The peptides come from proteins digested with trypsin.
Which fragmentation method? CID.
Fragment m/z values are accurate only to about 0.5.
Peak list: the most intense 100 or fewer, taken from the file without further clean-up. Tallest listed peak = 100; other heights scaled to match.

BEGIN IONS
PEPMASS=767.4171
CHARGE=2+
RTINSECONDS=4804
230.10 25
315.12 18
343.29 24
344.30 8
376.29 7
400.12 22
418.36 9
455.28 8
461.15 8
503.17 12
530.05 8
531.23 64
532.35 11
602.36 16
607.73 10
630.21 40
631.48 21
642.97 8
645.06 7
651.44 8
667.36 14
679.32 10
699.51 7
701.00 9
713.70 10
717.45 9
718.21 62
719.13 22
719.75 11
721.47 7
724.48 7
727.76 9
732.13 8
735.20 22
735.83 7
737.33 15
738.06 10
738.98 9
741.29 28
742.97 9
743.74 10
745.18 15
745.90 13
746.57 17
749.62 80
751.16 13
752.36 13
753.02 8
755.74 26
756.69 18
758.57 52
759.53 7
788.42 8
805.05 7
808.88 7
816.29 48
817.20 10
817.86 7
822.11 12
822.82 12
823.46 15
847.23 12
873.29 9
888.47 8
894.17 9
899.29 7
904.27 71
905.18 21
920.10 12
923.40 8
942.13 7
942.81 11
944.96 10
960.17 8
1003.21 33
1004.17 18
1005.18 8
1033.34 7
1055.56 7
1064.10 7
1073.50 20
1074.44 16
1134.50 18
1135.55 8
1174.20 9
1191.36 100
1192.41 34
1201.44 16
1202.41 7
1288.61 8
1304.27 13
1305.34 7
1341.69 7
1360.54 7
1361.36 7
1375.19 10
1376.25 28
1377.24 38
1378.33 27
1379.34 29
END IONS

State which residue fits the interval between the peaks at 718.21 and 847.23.
Between the peaks lies a gap of 129.02, matching glutamate (E), for which the residue mass is 129.04.

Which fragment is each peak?
1191.36 y12+, 904.27 y9+, 531.23 b3+, 718.21 y7+, 758.57 precursor-H2O++, 816.29 b6+, 630.21 b4+, 1192.41 y12+ iso1, 1003.21 y10+, 400.12 b2+, 719.13 y7+ iso1, 905.18 y9+ iso1, 1073.50 b9+, 1004.17 y10+ iso1, 1134.50 y11+, 315.12 a1+, 1201.44 b10+, 1074.44 b9+ iso1, 503.17 a3+, 847.23 y8+, 532.35 b3+ iso1, 817.20 b6+ iso1, 873.29 b7+, 461.15 y4+, 1288.61 b11+, 1135.55 y11+ iso1, 1055.56 b9-H2O+, 1341.69 b12-H2O+, 1202.41 b10+ iso1

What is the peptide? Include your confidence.
[TMT6plex]-IGMVGEGSIQSAR [confident]

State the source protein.
Syntabulin (Sybu, Q8BHS8, Mus musculus), residues 122 to 134.

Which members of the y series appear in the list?
y4, y7, y8, y9, y10, y11 and y12.